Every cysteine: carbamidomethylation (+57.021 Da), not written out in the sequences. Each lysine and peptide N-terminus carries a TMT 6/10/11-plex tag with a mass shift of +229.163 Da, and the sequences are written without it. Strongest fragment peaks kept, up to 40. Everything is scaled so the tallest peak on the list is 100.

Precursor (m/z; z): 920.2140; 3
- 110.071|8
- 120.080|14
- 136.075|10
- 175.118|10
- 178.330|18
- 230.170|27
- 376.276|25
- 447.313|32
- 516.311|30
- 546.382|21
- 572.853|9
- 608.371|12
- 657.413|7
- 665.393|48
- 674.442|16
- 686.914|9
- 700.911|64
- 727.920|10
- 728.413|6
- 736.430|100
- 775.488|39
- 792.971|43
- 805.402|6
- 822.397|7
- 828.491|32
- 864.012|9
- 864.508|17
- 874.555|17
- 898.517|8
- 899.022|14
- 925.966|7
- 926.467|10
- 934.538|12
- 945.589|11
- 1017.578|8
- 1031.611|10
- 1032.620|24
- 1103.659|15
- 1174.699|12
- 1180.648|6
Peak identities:
376.276: y1
447.313: y2
546.382: y3
674.442: y4
775.488: y5
874.555: y6
945.589: y7
1032.620: y8
1103.659: y9
1174.699: y10
864.508: y16^2
1031.611: b5
516.311: b5^2
572.853: b6^2
608.371: b7^2
665.393: b8^2
700.911: b9^2
736.430: b10^2
792.971: b11^2
828.491: b12^2
864.012: b13^2
657.413: y4-NH3
727.920: b10-NH3^2
898.517: b14-H2O^2
934.538: b15-NH3^2
230.170: whole tag
899.022: b14-H2O^2 iso1
Peptide matches:
1) SKLEDIANAALAASAVTQVAK | 99%
Mods: only the fixed ones; Formula: C113[13C]12H215N28[15N]3O37; Error: -0.3 ppm; Bond coverage: 16 of 20; Protein's organism: Homo sapiens; Residues the ladder does not order: S1-D5

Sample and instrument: The specimen is from Homo sapiens. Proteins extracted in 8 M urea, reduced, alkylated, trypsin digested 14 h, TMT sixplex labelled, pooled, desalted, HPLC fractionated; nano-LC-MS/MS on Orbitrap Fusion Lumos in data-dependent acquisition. Recorded for this sample: material: cultured cells. Peptides were produced with trypsin as the protease. The instrument was Orbitrap Fusion Lumos, and the fragmentation method was HCD.